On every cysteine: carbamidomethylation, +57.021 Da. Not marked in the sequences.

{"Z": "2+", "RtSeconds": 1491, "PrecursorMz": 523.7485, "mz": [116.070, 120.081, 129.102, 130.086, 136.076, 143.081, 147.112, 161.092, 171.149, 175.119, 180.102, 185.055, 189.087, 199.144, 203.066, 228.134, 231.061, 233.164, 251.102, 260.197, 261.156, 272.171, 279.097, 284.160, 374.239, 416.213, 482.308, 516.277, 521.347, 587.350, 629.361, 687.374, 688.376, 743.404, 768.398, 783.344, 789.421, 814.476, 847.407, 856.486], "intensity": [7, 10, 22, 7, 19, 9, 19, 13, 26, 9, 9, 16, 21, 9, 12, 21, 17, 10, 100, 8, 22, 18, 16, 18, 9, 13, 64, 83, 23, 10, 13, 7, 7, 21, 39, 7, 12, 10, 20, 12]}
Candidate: DYGNDPLPR
Chance of being right: 99%
Molecular formula: C45H67N13O16
Intensity explained: 34%
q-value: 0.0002
From protein: 1-(5-phosphoribosyl)-5-[(5-phosphoribosylamino)methylideneamino] imidazole-4-carboxamide isomerase (hisA, Q9S5G4)
Residues: 26-34
Taxon: Escherichia coli
Observed mass: 1045.482 Da
Order not shown by the fragments: D1-Y2, G3-D5, P6-L7
Peak identities: 175.119 = y1, 272.171 = y2, 482.308 = y4, 768.398 = y7, 279.097 = b2, 251.102 = a2, 136.076 = imm(Y)
Further peaks fit a co-eluting peptide: STLNIPGTGGK (2+, m/z 522.79): 147.112 = y1, 189.087 = b2, 261.156 = y3, 416.213 = b4, 516.277 = y6, 629.361 = y7, 743.404 = y8, 856.486 = y9

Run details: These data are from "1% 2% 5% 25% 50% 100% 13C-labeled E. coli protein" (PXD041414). The sample comes from Escherichia coli. The sample: material: cells; medium: M9 minimal medium with glucose; extract: TCA-acetone protein extract, FASP tryptic digest; treatment: 13C-glucose labelling; dose: 5% 13C atom abundance. enzyme=trypsin. Mass spectrometer: Orbitrap Fusion. Fragmentation method: HCD.